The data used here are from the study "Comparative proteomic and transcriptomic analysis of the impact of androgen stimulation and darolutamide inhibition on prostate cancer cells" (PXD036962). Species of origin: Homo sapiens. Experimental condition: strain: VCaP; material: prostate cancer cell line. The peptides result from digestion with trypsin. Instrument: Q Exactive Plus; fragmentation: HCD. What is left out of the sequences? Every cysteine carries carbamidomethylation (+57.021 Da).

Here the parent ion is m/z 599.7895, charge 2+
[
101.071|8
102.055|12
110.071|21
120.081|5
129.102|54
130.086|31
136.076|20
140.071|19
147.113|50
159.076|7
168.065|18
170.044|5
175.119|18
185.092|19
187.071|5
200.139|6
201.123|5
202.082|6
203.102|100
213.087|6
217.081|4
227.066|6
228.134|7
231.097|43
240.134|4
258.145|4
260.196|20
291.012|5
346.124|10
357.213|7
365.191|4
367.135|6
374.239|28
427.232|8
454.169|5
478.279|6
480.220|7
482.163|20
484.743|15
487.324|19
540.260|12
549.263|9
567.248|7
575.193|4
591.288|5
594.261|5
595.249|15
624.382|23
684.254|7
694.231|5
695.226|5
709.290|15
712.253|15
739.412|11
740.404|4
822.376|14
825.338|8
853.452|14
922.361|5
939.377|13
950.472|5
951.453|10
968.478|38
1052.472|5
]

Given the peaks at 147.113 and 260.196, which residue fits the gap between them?
A gap of 113.083 fits leucine or isoleucine (L/I), residue mass 113.084.

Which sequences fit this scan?
TEN(deam)NDHINLK
Probability: 0.99

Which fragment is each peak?
102.055 → E immonium
110.071 → H immonium
129.102 → y1-H2O
130.086 → y1-NH3
147.113 → y1
200.139 → IN-CO internal
203.102 → a2
213.087 → b2-H2O
228.134 → IN internal
231.097 → b2
260.196 → y2
346.124 → b3
357.213 → y3-NH3
365.191 → HIN internal
367.135 → NDH internal
374.239 → y3
427.232 → y7²⁺
478.279 → HINL internal
480.220 → NDHI internal
482.163 → N(deam)NDH internal
484.743 → y8²⁺
487.324 → y4
540.260 → y9-H2O²⁺
549.263 → y9²⁺
575.193 → b5
624.382 → y5
684.254 → a6
695.226 → b6-NH3
712.253 → b6
739.412 → y6
825.338 → b7
853.452 → y7
922.361 → b8-NH3
939.377 → b8
950.472 → y8-H2O
951.453 → y8-NH3
968.478 → y8
1052.472 → b9

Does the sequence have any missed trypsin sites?
Zero.

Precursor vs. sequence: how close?
The m/z should be 599.7886 in theory, so the error is +1.6 ppm.

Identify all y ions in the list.
y1, y2, y3, y4, y5, y6, y7, y8 and y9.